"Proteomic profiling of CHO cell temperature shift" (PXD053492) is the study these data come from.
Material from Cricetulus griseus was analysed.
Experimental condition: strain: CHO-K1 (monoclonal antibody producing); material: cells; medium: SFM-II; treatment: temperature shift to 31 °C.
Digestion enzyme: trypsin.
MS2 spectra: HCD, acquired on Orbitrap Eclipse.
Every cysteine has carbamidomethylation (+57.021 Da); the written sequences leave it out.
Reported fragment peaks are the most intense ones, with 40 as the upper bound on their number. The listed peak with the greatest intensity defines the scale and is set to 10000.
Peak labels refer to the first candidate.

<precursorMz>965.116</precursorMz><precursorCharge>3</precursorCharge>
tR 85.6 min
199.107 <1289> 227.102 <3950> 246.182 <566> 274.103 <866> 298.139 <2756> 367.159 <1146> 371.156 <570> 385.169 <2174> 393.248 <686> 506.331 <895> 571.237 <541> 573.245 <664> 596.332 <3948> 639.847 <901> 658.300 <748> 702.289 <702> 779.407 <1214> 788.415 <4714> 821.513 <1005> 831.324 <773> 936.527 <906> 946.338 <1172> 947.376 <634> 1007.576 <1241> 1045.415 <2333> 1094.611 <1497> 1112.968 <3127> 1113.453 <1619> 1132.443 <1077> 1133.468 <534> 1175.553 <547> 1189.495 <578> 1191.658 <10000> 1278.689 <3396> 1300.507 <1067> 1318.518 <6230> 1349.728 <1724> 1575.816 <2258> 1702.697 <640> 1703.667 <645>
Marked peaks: 246.182 [y2 +VK]; 393.248 [y3 +F]; 506.331 [y4 +L]; 821.513 [y7 +TTI]; 936.527 [y8 +D]; 1007.576 [y9 +A]; 1094.611 [y10 +S]; 1191.658 [y11 +P]; 596.332 [y11++]; 1278.689 [y12 +S]; 639.847 [y12++]; 1349.728 [y13 +A]; 1575.816 [y15 +PE]; 788.415 [y15++]; 573.245 [b5]; 702.289 [b6 +E]; 831.324 [b7 +E]; 1045.415 [b9 +DV]; 1132.443 [b10 +S]; 1189.495 [b11 +G]; 1318.518 [b12 +E]; 1702.697 [b16]; 779.407 [y15-H2O++]; 1300.507 [b12-H2O]; 199.107 [internal EP-CO]; 227.102 [internal EP]; 274.103 [internal SGE]; 298.139 [internal PEA]; 371.156 [internal SGEP]; 385.169 [internal PEAS]
Best candidate: AEDKEEEDVSGEPEASPSADTTILFVK (0.99)
Mods: none
Intensity explained: 85%
Cleavages seen: 17 of 26
Neutral mass: 2892.326 Da